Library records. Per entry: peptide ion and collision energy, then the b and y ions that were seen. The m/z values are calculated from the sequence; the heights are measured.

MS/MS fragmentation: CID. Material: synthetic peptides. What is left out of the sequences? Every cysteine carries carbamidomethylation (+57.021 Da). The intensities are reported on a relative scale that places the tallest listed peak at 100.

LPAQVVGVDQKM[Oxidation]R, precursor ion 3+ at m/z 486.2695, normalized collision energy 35
peak 161.581 1 y2++ / peak 175.119 2 y1+ / peak 211.144 7 b2+ / peak 282.181 8 b3+ /
peak 289.658 14 y4++ / peak 322.154 3 y2+ / peak 347.171 3 y5++ / peak 396.705 4 y6++ /
peak 410.240 4 b4+ / peak 425.216 8 y7++ / peak 450.249 6 y3+ / peak 474.750 20 y8++ /
peak 509.308 4 b5+ / peak 524.284 21 y9++ / peak 568.327 1 b11++ / peak 578.308 4 y4+ /
peak 588.314 14 y10++ / peak 608.377 3 b6+ / peak 623.832 100 y11++ / peak 641.845 3 b12++ /
peak 665.398 3 b7+ / peak 672.359 86 y12++ / peak 693.335 3 y5+ / peak 764.466 2 b8+ /
peak 792.403 1 y6+ / peak 849.425 3 y7+ / peak 879.493 12 b9+ / peak 948.493 2 y8+ /
peak 1007.552 1 b10+ / peak 1047.562 1 y9+ / peak 1135.647 1 b11+

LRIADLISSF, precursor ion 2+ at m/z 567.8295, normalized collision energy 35
peak 166.086 7 y1+ / peak 253.118 20 y2+ / peak 270.192 2 b2+ / peak 340.150 36 y3+ /
peak 341.716 1 b6++ / peak 383.277 2 b3+ / peak 398.258 6 b7++ / peak 441.774 4 b8++ /
peak 453.234 9 y4+ / peak 454.314 7 b4+ / peak 485.290 13 b9++ / peak 511.287 1 y9++ /
peak 681.345 3 y6+ / peak 682.425 16 b6+ / peak 752.383 1 y7+ / peak 795.509 100 b7+ /
peak 865.467 4 y8+ / peak 882.541 32 b8+ / peak 969.573 20 b9+

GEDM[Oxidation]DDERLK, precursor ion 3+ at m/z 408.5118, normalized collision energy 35
peak 147.113 2 y1+ / peak 187.071 11 b2+ / peak 208.653 1 y3++ / peak 260.197 1 y2+ /
peak 273.174 17 y4++ / peak 302.098 1 b3+ / peak 330.687 5 y5++ / peak 388.201 7 y6++ /
peak 416.298 1 y3+ / peak 449.134 1 b4+ / peak 461.719 11 y7++ / peak 482.669 2 b8++ /
peak 519.232 100 y8++ / peak 539.211 6 b9++ / peak 545.341 1 y4+ / peak 564.161 1 b5+ /
peak 583.753 2 y9++ / peak 660.367 1 y5+ / peak 679.188 3 b6+ / peak 775.394 1 y6+ /
peak 808.230 1 b7+

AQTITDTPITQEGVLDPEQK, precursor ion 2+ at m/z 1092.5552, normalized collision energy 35
peak 404.214 1 y3+ / peak 414.235 1 b4+ / peak 501.267 53 y4+ / peak 515.282 2 b5+ /
peak 616.294 19 y5+ / peak 630.309 3 b6+ / peak 727.380 2 y13++ / peak 729.378 19 y6+ /
peak 731.357 10 b7+ / peak 777.904 1 y14++ / peak 828.410 5 b8+ / peak 828.446 5 y7+ /
peak 835.418 1 y15++ / peak 885.468 21 y8+ / peak 885.941 21 y16++ / peak 941.494 10 b9+ /
peak 942.483 4 y17++ / peak 993.007 5 y18++ / peak 1014.510 16 y9+ / peak 1042.542 4 b10+ /
peak 1057.037 1 y19++ / peak 1142.569 8 y10+ / peak 1170.600 5 b11+ / peak 1243.616 33 y11+ /
peak 1299.643 10 b12+ / peak 1356.664 5 b13+ / peak 1356.701 5 y12+ / peak 1453.753 100 y13+ /
peak 1455.733 18 b14+ / peak 1554.801 27 y14+ / peak 1568.817 22 b15+ / peak 1669.828 13 y15+ /
peak 1683.844 55 b16+ / peak 1770.876 24 y16+ / peak 1780.896 1 b17+ / peak 1883.960 2 y17+ /
peak 1909.939 4 b18+ / peak 1985.007 1 y18+

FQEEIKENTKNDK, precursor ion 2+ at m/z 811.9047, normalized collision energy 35
peak 262.140 3 y2+ / peak 276.134 15 b2+ / peak 360.188 2 y6++ / peak 376.183 12 y3+ /
peak 388.203 3 b6++ / peak 405.177 9 b3+ / peak 488.757 1 y8++ / peak 504.278 5 y4+ /
peak 534.219 16 b4+ / peak 545.299 2 y9++ / peak 605.325 8 y5+ / peak 609.820 6 y10++ /
peak 624.317 3 b10++ / peak 647.304 11 b5+ / peak 674.341 12 y11++ / peak 681.338 9 b11++ /
peak 719.368 20 y6+ / peak 738.852 100 b12++ / peak 775.398 3 b6+ / peak 848.411 33 y7+ /
peak 904.441 12 b7+ / peak 976.506 44 y8+ / peak 1018.484 8 b8+ / peak 1089.590 26 y9+ /
peak 1119.532 6 b9+ / peak 1218.632 16 y10+ / peak 1247.627 16 b10+ / peak 1347.675 18 y11+ /
peak 1361.670 2 b11+ / peak 1476.697 6 b12+

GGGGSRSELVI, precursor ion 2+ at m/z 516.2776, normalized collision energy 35
peak 172.072 1 b3+ / peak 229.093 7 b4+ / peak 231.170 1 y2+ / peak 280.133 1 b7++ /
peak 316.125 56 b5+ / peak 344.254 1 y3+ / peak 358.719 2 y6++ / peak 401.196 5 b9++ /
peak 402.235 100 y7++ / peak 430.745 1 y8++ / peak 450.730 34 b10++ / peak 459.256 20 y9++ /
peak 472.226 5 b6+ / peak 473.297 4 y4+ / peak 559.258 1 b7+ / peak 688.301 1 b8+ /
peak 716.430 64 y6+ / peak 801.385 1 b9+ / peak 803.462 18 y7+ / peak 900.453 4 b10+ /
peak 974.527 1 y10+

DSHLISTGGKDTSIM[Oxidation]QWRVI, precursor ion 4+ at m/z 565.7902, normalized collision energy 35
peak 194.139 1 y3++ / peak 203.066 1 b2+ / peak 227.108 1 b4++ / peak 231.170 4 y2+ /
peak 287.179 2 y4++ / peak 327.166 2 b6++ / peak 340.125 3 b3+ / peak 351.208 7 y5++ /
peak 371.184 2 b11+++ / peak 387.271 20 y3+ / peak 404.867 1 b12+++ / peak 406.201 2 b8++ /
peak 424.726 72 y6++ / peak 453.209 14 b4+ / peak 464.915 4 y11+++ / peak 481.268 8 y7++ /
peak 498.759 4 b10++ / peak 502.929 7 y13+++ / peak 524.784 7 y8++ / peak 536.612 13 y14+++ /
peak 556.273 6 b11++ / peak 565.623 1 y15+++ / peak 566.293 1 b5+ / peak 573.351 27 y4+ /
peak 575.308 3 y9++ / peak 603.317 3 y16+++ / peak 606.796 6 b12++ / peak 625.297 20 b17+++ /
peak 632.821 6 y10++ / peak 650.312 22 b13++ / peak 653.325 8 b6+ / peak 677.330 20 b18+++ /
peak 686.698 5 y18+++ / peak 696.869 3 y11++ / peak 701.409 66 y5+ / peak 706.854 78 b14++ /
peak 710.353 100 b19+++ / peak 715.709 3 y19+++ / peak 725.380 8 y12++ / peak 753.890 7 y13++ /
peak 754.373 8 b7+ / peak 780.372 16 b15++ / peak 804.414 2 y14++ / peak 811.394 3 b8+ /
peak 844.401 15 b16++ / peak 848.445 13 y6+ / peak 868.416 2 b9+ / peak 904.472 1 y16++ /
peak 937.441 1 b17++ / peak 961.529 1 y7+ / peak 996.511 1 b10+ / peak 1015.492 1 b18++ /
peak 1029.544 1 y18++ / peak 1048.561 1 y8+ / peak 1111.538 1 b11+ / peak 1149.609 1 y9+ /
peak 1212.585 1 b12+ / peak 1264.635 1 y10+ / peak 1299.618 1 b13+

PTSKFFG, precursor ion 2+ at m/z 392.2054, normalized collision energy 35
peak 199.108 25 b2+ / peak 207.621 1 b4++ / peak 223.108 18 y2+ / peak 249.639 1 y4++ /
peak 281.155 3 b5++ / peak 286.140 1 b3+ / peak 293.155 1 y5++ / peak 343.679 1 y6++ /
peak 354.689 58 b6++ / peak 370.176 8 y3+ / peak 414.235 8 b4+ / peak 498.271 4 y4+ /
peak 561.303 11 b5+ / peak 585.303 100 y5+ / peak 686.351 65 y6+ / peak 708.372 3 b6+

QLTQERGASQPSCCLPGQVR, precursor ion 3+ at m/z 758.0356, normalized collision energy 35
peak 230.137 1 y4++ / peak 242.150 1 b2+ / peak 274.187 3 y2+ / peak 278.664 6 y5++ /
peak 335.206 1 y6++ / peak 343.198 3 b3+ / peak 402.246 2 y3+ / peak 407.214 1 b7++ /
peak 415.221 2 y7++ / peak 459.267 5 y4+ / peak 471.256 2 b4+ / peak 486.249 4 b9++ /
peak 495.236 6 y8++ / peak 538.752 3 y9++ / peak 550.278 12 b10++ / peak 556.320 58 y5+ /
peak 587.279 100 y10++ / peak 598.805 4 b11++ / peak 600.299 3 b5+ / peak 651.308 9 y11++ /
peak 669.404 13 y6+ / peak 722.336 9 b13++ / peak 730.343 6 y13++ / peak 802.351 4 b14++ /
peak 813.421 5 b7+ / peak 829.435 14 y7+ / peak 836.904 1 y15++ / peak 858.893 26 b15++ /
peak 884.458 7 b8+ / peak 901.425 6 y16++ / peak 907.420 1 b16++ / peak 965.455 6 y17++ /
peak 971.490 5 b9+ / peak 989.466 10 y8+ / peak 1049.494 5 b19++ / peak 1072.520 2 y19++ /
peak 1076.498 4 y9+ / peak 1099.549 27 b10+ / peak 1173.550 26 y10+ / peak 1196.602 1 b11+ /
peak 1388.641 1 y12+ / peak 1516.699 1 y14+

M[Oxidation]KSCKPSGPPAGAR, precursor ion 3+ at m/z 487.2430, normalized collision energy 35
peak 175.119 3 y1+ / peak 236.137 3 y5++ / peak 246.156 2 y2+ / peak 262.104 1 b4++ /
peak 276.138 23 b2+ / peak 284.664 15 y6++ / peak 303.178 4 y3+ / peak 313.174 3 y7++ /
peak 326.151 1 b5++ / peak 356.690 3 y8++ / peak 363.170 6 b3+ / peak 374.215 10 y4+ /
peak 374.678 10 b6++ / peak 405.217 40 y9++ / peak 418.194 9 b7++ / peak 446.704 16 b8++ /
peak 469.264 35 y10++ / peak 471.267 63 y5+ / peak 495.231 1 b9++ / peak 523.200 6 b4+ /
peak 549.280 11 y11++ / peak 568.320 37 y6+ / peak 592.796 100 y12++ / peak 607.786 6 b12++ /
peak 625.342 26 y7+ / peak 643.305 9 b13++ / peak 651.295 25 b5+ / peak 656.843 14 y13++ /
peak 712.374 10 y8+ / peak 748.348 1 b6+ / peak 809.426 40 y9+ / peak 835.380 1 b7+ /
peak 892.402 8 b8+ / peak 937.521 2 y10+ / peak 989.454 1 b9+